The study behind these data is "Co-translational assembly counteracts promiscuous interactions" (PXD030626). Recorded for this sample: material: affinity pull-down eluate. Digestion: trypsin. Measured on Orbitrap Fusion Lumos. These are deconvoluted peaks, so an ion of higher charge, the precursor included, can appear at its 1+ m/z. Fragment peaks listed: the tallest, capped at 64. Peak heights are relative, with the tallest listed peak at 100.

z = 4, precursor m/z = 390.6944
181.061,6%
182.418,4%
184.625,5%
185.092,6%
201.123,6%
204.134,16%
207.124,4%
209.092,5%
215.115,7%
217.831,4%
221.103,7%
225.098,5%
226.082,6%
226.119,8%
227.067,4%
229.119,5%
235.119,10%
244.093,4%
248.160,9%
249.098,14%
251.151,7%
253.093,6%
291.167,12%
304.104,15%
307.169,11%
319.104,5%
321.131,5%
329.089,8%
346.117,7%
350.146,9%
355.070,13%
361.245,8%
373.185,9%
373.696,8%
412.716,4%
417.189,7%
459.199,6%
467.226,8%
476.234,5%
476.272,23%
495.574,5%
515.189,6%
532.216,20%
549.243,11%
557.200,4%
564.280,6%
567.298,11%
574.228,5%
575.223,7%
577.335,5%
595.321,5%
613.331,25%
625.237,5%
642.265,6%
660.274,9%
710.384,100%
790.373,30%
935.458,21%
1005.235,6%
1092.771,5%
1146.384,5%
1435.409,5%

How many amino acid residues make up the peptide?
The peptide is 13 residues long.

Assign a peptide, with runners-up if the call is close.
NQHLDQNPHDLTK [high]

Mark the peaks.
215.115 = a2, 225.098 = b2-H2O, 226.082 = b2-NH3, 248.160 = y2, 307.169 = y5^2, 350.146 = int. PHD, 361.245 = y3, 412.716 = y7^2, 467.226 = int. HDLT, 476.272 = y4, 564.280 = int. PHDLT, 595.321 = y5-H2O, 613.331 = y5, 710.384 = y6, 935.458 = y8-NH3

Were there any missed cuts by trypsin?
It has none.